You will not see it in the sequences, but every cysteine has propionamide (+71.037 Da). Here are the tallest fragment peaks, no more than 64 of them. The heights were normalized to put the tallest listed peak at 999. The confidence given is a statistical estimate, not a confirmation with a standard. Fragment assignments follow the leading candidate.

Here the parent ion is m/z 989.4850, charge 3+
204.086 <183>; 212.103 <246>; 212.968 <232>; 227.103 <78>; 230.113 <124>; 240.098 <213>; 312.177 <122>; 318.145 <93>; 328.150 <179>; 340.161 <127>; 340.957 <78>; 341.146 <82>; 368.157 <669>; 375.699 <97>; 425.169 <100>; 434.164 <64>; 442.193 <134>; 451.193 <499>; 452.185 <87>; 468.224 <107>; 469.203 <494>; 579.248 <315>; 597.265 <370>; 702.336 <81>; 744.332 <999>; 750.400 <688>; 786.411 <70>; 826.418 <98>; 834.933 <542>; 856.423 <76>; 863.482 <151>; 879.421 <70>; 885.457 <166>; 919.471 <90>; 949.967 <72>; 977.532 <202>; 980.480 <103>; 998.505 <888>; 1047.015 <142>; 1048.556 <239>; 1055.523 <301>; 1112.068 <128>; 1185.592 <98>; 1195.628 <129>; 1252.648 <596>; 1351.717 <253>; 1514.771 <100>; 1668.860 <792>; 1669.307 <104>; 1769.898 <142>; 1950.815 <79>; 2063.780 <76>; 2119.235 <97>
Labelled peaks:
- 212.10: a2
- 227.10: int. PE
- 230.11: int. QT
- 240.10: b2
- 312.18: y2
- 318.15: int. PGY
- 328.15: int. PET
- 340.16: a3
- 341.15: int. NPE
- 368.16: b3
- 375.70: y6^2+
- 442.19: int. NPET
- 451.19: b4-H2O
- 452.19: b4-NH3
- 469.20: b4
- 579.25: b5-H2O
- 597.27: b5
- 744.33: b6
- 750.40: y6
- 786.41: y14^2+
- 826.42: y15-NH3^2+
- 834.93: y15^2+
- 863.48: y7
- 885.46: y16^2+
- 949.97: y17^2+
- 977.53: y8
- 998.51: y18^2+
- 1047.02: y19-NH3^2+
- 1048.56: y9
- 1055.52: y19^2+
- 1112.07: y20^2+
- 1185.59: y21^2+
- 1195.63: y10
- 1252.65: y11
- 1351.72: y12
- 1514.77: y13
- 1668.86: y15
- 1769.90: y16
Ranking:
- (-17.03)-QQQTQFINPETPGYVGFANLPNQVHR | near certain, 99%
Precursor error: -4.7 ppm | Share of listed intensity explained: 87% | Bonds covered: 20 of 25 | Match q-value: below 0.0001 | Observed mass: 2965.433 Da

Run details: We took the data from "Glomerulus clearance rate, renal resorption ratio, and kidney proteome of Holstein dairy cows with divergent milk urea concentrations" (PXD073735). Organism: Bos taurus. Experimental condition: strain: German Holstein; material: kidney cortex and medulla; medium: total mixed ration, 15% crude protein. Digestion: trypsin. The instrument used was Q Exactive HF.